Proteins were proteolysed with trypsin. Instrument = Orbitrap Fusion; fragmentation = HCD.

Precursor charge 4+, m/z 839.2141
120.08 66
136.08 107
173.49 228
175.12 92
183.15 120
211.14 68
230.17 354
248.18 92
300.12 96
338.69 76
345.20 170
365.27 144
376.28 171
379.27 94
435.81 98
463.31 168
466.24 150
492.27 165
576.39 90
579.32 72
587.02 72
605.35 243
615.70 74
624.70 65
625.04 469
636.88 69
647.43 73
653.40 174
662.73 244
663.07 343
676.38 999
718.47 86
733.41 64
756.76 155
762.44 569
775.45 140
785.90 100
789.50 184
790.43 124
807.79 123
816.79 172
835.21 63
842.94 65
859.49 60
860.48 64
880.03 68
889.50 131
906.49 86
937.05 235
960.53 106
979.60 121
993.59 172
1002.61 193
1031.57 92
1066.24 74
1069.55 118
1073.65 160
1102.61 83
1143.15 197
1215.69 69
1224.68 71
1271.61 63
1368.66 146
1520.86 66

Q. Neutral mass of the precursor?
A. Neutral mass = 4 × (m/z − 1.00728) = 3352.827 Da.

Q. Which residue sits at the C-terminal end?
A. That is arginine (R).

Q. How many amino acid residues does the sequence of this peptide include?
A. The peptide is 24 residues long.

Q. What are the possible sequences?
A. (tmt)-K(tmt)GLLSGEEK(tmt)ENLPSDYMVPIFSGR
Estimated probability: 99%
Other possibilities: nothing close

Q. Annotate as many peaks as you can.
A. 120.08 (imm(F)) | 136.08 (imm(Y)) | 175.12 (y1) | 183.15 (int. LP-CO) | 211.14 (int. LP) | 230.17 (intact tag) | 300.12 (int. PSD) | 338.69 (y6++) | 379.27 (b3++) | 435.81 (b4++) | 466.24 (y4) | 579.32 (y5) | 587.02 (b10+++) | 625.04 (b11+++) | 636.88 (b8++) | 662.73 (b12+++) | 663.07 (b12+++ 13C) | 676.38 (y6) | 762.44 (b15+++) | 775.45 (y7) | 816.79 (b16+++) | 860.48 (b17+++) | 880.03 (b10++) | 906.49 (y8) | 937.05 (b11++) | 993.59 (b12++) | 1069.55 (y9) | 1143.15 (b15++) | 1224.68 (b16++) | 1271.61 (y11) | 1368.66 (y12)
Apparently also in the isolation window: (tmt)-DFLAGGVAAAISK(tmt), charge 2, m/z 839.50; its peaks: 376.28 (y1) | 463.31 (y2) | 492.27 (b2) | 576.39 (y3) | 605.35 (b3) | 647.43 (y4) | 718.47 (y5) | 733.41 (b5) | 789.50 (y6) | 790.43 (b6) | 889.50 (b7) | 960.53 (b8) | 1002.61 (y9) | 1031.57 (b9) | 1073.65 (y10) | 1102.61 (b10) | 1215.69 (b11)